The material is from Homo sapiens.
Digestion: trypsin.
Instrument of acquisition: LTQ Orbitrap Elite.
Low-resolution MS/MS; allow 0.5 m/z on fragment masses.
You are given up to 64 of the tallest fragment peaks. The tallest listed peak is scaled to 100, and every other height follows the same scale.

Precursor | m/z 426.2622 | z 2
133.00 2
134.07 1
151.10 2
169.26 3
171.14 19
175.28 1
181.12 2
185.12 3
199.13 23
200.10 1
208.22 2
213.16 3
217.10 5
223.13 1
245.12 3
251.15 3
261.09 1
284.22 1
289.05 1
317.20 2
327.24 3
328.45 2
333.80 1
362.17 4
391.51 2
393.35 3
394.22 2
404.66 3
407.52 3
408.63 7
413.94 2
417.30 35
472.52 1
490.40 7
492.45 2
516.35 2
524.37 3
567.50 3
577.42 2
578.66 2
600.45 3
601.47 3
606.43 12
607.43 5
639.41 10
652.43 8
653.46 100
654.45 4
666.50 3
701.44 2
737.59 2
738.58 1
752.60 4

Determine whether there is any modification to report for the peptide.
Modified: yes (a SILAC label on K7).

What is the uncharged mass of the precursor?
850.510 Da, the result of (m/z minus 1.00728) times 2.

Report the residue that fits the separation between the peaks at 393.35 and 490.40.
They sit 97.05 apart, and that matches proline (P) (residue mass 97.05).

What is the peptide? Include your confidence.
1) VVYPLEK(+4), almost certain

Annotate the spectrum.
a2: 171.14
b2: 199.13
y5(2+): 327.24
b3: 362.17
y3: 393.35
parent-H2O(2+): 417.30
y4: 490.40
y5: 653.46
y5+i: 654.45
y6: 752.60